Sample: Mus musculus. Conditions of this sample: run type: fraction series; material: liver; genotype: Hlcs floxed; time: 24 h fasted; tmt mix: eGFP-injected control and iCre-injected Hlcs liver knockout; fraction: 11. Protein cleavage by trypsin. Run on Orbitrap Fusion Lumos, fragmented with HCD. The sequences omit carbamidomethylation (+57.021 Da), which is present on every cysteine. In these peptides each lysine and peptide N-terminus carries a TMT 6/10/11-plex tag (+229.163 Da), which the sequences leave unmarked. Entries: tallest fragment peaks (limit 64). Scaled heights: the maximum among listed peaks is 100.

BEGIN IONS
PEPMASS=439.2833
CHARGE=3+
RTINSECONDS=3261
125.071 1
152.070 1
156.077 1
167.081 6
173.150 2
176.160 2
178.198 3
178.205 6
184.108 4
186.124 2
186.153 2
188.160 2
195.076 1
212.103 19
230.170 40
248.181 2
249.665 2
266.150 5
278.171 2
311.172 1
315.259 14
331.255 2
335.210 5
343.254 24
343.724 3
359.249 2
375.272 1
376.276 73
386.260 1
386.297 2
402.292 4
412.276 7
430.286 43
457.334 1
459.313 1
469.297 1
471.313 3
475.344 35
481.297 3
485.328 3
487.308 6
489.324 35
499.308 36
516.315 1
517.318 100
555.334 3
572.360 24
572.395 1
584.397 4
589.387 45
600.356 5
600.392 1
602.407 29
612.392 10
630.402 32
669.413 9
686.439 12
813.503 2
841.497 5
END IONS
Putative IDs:
#1 ISSLPNVK 99%
Chemical formula: C54[13C]8H108N12[15N]2O16
Theoretical neutral mass: 1314.8277 Da
Error: +0.3 ppm
Backbone bonds with an ion: 7 of 7
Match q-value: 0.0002
Precursor neutral mass: 1314.828 Da
Order taken from the database: none
Fragment annotation:
- y1, 376.276
- y2, 475.344
- y3, 589.387
- y4, 686.439
- y4(2+), 343.724
- b1, 343.254
- b2, 430.286
- b3, 517.318
- b4, 630.402
- b6, 841.497
- y1-NH3, 359.249
- y2-H2O, 457.334
- y3-NH3, 572.360
- y4-NH3, 669.413
- y4-NH3(2+), 335.210
- b2-H2O, 412.276
- b3-H2O, 499.308
- b4-H2O, 612.392
- a1, 315.259
- a2, 402.292
- a3, 489.324
- a4, 602.407
- a6, 813.503
- int PN-CO, 184.108
- int PN, 212.103
- int PNV, 311.172
- intact tag, 230.170